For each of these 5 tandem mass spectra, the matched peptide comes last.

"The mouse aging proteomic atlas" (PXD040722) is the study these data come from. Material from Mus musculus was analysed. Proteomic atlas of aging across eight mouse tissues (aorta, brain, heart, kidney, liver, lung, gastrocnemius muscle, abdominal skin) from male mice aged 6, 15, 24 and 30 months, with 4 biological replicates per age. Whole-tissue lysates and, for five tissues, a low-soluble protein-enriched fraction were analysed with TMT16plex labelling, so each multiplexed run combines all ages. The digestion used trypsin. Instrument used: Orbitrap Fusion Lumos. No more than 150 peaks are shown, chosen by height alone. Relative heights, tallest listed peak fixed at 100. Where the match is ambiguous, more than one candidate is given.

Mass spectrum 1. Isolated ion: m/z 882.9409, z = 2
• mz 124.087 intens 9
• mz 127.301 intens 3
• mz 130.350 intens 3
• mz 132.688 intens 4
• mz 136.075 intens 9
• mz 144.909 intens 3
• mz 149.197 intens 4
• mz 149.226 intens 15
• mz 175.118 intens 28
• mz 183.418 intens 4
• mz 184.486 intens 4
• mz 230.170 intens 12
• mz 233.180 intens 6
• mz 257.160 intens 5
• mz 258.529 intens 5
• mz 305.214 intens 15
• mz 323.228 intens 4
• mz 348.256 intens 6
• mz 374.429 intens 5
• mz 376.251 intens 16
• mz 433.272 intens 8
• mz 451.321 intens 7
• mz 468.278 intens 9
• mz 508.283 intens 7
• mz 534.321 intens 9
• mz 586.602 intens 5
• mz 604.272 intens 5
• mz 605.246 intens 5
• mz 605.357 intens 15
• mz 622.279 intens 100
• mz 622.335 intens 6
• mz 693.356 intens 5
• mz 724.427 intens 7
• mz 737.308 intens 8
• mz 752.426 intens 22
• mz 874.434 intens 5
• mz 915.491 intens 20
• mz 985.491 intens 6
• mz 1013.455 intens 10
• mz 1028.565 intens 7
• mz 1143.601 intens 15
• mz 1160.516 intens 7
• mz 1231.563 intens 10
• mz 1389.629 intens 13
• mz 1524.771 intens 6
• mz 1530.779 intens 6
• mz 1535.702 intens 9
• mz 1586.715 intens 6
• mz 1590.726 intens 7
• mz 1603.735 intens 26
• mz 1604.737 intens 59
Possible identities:
#1 [+304.2071]-AGTAFYIDQC[+45.9877]AVR	0.90
Fragment ions: 622.279 y5, 175.118 y1, 752.426 b5, 915.491 b6, 376.251 b1, 1143.601 b8, 305.214 intact tag, 605.357 b4, 1389.629 y12, 1013.455 y8, 1231.563 y10, 136.075 Y immonium, 534.321 b3, 433.272 b2, 737.308 y6, 1160.516 y9, 1028.565 b7, 724.427 a5, 348.256 a1, 874.434 precursor-NH3++, 257.160 y2-NH3

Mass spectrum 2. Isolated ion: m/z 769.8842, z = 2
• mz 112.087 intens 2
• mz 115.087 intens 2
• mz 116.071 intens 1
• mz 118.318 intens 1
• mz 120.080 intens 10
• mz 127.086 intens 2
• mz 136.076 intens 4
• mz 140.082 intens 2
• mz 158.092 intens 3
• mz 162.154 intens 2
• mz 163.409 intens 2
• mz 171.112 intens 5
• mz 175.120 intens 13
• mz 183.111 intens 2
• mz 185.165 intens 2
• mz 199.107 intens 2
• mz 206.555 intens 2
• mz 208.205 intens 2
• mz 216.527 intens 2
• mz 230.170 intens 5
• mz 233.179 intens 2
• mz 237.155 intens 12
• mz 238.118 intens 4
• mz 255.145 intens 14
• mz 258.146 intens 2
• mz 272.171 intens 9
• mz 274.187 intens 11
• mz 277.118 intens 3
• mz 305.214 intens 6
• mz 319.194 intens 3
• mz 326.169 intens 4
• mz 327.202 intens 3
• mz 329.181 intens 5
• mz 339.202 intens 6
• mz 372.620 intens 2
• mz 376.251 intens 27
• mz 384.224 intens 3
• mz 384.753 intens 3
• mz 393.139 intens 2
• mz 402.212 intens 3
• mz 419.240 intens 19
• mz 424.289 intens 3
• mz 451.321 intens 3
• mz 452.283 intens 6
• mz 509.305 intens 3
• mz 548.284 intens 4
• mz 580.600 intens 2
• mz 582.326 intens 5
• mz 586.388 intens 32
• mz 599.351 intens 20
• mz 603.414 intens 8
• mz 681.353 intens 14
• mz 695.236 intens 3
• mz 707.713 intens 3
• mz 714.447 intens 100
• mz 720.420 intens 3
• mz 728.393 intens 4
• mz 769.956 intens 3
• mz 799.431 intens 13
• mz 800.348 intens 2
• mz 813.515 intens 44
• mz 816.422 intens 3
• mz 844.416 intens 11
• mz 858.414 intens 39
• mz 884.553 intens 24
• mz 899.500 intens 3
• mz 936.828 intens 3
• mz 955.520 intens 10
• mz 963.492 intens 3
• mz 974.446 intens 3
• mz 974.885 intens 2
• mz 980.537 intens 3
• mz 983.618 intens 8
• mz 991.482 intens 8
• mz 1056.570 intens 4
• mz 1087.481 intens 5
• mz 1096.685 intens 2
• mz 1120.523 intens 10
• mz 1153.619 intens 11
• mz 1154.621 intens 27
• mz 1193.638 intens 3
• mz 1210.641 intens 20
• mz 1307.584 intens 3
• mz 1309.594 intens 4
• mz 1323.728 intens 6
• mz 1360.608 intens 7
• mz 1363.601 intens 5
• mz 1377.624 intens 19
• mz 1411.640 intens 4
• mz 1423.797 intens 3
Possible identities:
#1 [+304.2071]-FNDYFEFPR	0.99
Fragment ions: 858.414 y6, 419.240 y3, 255.145 y2-NH3, 681.353 b3, 175.120 y1, 844.416 b4, 1120.523 b6, 120.080 F immonium, 272.171 y2, 991.482 b5, 452.283 b1, 305.214 intact tag, 1087.481 y8, 136.076 Y immonium, 548.284 y4, 402.212 y3-NH3, 424.289 a1, 158.092 y1-NH3, 963.492 a5, 816.422 a4, 393.139 int NDY, 112.087 R-NH3 immonium

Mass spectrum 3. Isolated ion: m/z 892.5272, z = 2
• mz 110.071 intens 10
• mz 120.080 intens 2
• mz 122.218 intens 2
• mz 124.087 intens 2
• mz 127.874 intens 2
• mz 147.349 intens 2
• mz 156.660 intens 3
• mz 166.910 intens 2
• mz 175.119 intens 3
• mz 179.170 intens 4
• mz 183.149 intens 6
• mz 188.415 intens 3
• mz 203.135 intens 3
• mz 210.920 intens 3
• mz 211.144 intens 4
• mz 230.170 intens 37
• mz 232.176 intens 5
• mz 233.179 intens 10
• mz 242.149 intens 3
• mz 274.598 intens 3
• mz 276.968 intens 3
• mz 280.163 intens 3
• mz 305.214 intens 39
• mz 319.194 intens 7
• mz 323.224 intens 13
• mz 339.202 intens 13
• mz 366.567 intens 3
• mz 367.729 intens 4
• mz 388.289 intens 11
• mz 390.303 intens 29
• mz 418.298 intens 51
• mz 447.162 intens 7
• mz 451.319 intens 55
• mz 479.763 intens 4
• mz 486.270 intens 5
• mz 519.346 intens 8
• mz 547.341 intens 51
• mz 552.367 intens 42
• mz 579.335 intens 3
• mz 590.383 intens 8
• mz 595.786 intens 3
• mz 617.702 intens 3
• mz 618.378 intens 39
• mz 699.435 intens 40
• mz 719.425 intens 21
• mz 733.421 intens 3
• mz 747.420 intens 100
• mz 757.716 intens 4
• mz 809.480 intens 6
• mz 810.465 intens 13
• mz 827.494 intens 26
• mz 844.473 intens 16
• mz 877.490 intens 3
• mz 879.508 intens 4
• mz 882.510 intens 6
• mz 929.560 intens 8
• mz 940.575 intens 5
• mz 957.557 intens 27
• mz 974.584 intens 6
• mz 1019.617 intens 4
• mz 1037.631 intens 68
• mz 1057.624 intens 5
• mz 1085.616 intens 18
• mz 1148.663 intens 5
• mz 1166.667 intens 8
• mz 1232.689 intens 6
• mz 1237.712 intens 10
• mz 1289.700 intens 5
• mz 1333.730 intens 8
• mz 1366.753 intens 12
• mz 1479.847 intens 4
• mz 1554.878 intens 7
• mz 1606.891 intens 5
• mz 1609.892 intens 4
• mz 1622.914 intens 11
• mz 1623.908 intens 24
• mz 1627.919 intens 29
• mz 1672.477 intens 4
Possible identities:
#1 [+304.2071]-IEAEPIQFTK[+304.2071]	0.99
Fragment ions: 747.420 b4, 1037.631 y6, 451.319 y1, 418.298 b1, 547.341 b2, 552.367 y2, 699.435 y3, 618.378 b3, 305.214 intact tag, 390.303 a1, 957.557 b6, 827.494 y4, 719.425 a4, 1085.616 b7, 844.473 b5, 339.202 int PIQ, 810.465 y4-NH3, 1366.753 y9, 1237.712 y8, 1333.730 b9, 1166.667 y7, 519.346 a2, 590.383 a3, 929.560 a6, 1232.689 b8, 183.149 int PI-CO, 809.480 y4-H2O, 1148.663 y7-H2O, 940.575 y5, 486.270 int PIQF, 1057.624 a7, 1019.617 y6-H2O, 211.144 int PI, 242.149 int IQ, 120.080 F immonium

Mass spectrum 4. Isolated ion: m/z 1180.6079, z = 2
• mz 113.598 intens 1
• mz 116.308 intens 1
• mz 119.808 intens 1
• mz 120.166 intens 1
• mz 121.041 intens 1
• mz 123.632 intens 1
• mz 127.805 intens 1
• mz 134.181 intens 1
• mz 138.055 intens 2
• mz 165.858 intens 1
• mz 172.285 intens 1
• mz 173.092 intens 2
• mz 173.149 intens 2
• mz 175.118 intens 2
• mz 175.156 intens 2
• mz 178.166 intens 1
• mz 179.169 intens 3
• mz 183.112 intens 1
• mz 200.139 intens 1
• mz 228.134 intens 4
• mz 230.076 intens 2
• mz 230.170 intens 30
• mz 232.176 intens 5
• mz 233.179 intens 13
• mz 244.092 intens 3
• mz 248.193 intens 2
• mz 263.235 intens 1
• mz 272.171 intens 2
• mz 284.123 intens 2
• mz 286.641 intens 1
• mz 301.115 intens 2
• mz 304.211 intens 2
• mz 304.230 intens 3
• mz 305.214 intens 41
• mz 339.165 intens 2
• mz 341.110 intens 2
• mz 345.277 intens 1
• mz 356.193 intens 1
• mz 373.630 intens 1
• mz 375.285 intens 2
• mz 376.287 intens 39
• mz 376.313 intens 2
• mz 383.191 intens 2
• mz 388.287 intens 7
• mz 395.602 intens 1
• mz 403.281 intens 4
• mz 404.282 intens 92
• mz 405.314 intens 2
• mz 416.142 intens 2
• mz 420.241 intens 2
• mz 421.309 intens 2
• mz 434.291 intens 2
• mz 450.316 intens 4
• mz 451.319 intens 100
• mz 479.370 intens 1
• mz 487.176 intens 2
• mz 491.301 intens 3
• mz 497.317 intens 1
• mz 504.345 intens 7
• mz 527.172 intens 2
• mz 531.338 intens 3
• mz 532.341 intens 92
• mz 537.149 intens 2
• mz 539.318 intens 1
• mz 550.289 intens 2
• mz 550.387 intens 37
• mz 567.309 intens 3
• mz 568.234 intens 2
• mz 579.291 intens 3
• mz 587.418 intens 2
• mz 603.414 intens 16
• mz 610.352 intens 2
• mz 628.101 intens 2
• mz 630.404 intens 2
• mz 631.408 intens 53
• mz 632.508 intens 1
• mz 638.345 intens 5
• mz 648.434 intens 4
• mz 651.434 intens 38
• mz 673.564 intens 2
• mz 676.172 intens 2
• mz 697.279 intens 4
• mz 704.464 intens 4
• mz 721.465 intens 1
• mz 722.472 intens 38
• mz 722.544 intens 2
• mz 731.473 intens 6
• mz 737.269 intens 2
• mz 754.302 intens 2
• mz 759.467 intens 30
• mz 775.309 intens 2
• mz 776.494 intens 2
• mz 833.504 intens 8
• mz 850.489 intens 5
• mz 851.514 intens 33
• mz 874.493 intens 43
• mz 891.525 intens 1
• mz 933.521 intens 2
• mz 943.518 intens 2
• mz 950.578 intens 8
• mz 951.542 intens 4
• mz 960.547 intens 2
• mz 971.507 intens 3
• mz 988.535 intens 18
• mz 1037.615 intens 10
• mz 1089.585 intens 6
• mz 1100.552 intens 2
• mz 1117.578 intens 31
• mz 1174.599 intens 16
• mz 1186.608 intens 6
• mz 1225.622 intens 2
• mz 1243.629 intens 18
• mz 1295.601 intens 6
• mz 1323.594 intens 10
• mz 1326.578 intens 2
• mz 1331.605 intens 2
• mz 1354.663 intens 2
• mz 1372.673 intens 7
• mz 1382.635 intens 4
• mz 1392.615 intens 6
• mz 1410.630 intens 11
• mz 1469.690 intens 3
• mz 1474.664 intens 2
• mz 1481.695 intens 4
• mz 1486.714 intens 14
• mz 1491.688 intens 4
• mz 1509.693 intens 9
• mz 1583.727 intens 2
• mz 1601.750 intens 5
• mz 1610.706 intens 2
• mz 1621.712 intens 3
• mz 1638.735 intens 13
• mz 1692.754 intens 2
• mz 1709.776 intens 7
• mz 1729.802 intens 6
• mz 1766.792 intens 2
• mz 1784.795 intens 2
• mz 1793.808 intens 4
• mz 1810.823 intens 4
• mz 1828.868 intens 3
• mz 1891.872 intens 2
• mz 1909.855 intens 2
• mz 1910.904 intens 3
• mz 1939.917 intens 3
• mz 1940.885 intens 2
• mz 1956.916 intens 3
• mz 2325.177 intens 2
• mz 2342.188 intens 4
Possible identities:
#1 [+304.2071]-VQVQDNEGC[+45.9877]SVEATVK[+304.2071]	0.90
Fragment ions: 451.319 y1, 532.341 b2, 404.282 b1, 631.408 b3, 874.493 b5, 305.214 intact tag, 376.287 a1, 651.434 y3, 722.472 y4, 550.387 y2, 851.514 y5, 1117.578 b7, 759.467 b4, 988.535 b6, 1243.629 y9, 603.414 a3, 1174.599 b8, 1486.714 y11, 1638.735 b12, 1410.630 b10, 1323.594 b9, 1037.615 y7, 1509.693 b11, 950.578 y6, 833.504 y5-H2O, 504.345 a2, 1709.776 b13, 1372.673 y10, 1729.802 y13, 1295.601 a9, 1089.585 a7, 1186.608 y8, 1392.615 b10-H2O, 731.473 a4, 1601.750 y12, 1481.695 a11, 704.464 y4-H2O, 1793.808 b14-NH3, 1491.688 b11-H2O, 1810.823 b14, 228.134 int QV, 1382.635 a10, 244.092 int QD, 1956.916 y15, 1621.712 b12-NH3, 1939.917 y15-NH3, 1828.868 y14, 1469.690 y11-NH3, 971.507 b6-NH3, 960.547 a6, 1100.552 b7-NH3, 1891.872 b15-H2O, 1225.622 y9-H2O, 301.115 int NEG, 487.176 int QDNE, 1354.663 y10-H2O, 1583.727 y12-H2O, 230.076 int DN, 416.142 int DNEG, 1692.754 b13-NH3, 434.291 y1-NH3, 173.092 int AT, 356.193 int QVQ, 200.139 int QV-CO

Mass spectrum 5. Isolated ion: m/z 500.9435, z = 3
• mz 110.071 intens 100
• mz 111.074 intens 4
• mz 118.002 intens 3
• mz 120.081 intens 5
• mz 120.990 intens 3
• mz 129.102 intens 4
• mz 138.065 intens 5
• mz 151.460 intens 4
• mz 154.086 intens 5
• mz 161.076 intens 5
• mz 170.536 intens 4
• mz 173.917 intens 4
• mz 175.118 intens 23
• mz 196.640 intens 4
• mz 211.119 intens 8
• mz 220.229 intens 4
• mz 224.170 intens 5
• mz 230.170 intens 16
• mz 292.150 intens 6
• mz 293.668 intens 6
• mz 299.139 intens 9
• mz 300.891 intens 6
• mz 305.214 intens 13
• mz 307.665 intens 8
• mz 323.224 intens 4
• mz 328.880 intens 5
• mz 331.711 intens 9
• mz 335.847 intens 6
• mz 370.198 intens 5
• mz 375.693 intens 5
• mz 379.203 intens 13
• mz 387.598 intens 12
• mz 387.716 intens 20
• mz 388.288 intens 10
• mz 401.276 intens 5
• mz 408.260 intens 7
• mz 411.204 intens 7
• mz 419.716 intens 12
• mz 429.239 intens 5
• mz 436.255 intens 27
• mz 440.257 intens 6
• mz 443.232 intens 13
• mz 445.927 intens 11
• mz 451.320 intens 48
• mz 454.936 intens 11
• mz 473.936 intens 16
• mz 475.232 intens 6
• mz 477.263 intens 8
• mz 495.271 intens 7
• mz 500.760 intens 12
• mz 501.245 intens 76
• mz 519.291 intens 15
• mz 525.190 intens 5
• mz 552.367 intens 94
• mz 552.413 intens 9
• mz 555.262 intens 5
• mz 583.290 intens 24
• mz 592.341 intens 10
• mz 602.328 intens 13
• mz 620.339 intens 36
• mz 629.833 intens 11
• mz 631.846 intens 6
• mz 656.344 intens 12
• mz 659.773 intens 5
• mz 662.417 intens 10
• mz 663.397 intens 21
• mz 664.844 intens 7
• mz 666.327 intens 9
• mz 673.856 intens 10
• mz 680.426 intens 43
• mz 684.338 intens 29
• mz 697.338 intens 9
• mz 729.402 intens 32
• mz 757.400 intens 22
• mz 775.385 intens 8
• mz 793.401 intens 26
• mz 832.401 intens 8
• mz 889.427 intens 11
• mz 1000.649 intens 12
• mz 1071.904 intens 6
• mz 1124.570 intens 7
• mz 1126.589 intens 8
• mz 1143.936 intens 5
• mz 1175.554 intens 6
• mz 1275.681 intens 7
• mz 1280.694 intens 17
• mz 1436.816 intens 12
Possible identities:
#1 [+304.2071]-MM[+15.9949]THQTK[+304.2071]	0.98
Fragment ions: 110.071 H immonium, 552.367 y2, 451.320 y1, 680.426 y3, 620.339 b3-CH4SO, 684.338 b3, 436.255 b1, 583.290 b2, 757.400 b4-CH4SO, 663.397 y3-NH3, 519.291 b2-CH4SO, 305.214 intact tag, 656.344 a3, 662.417 y3-H2O, 666.327 b3-H2O, 331.711 y3-H2O++, 495.271 precursor-NH3+++, 411.204 b4++, 408.260 a1, 475.232 b5++, 111.074 H immonium M+1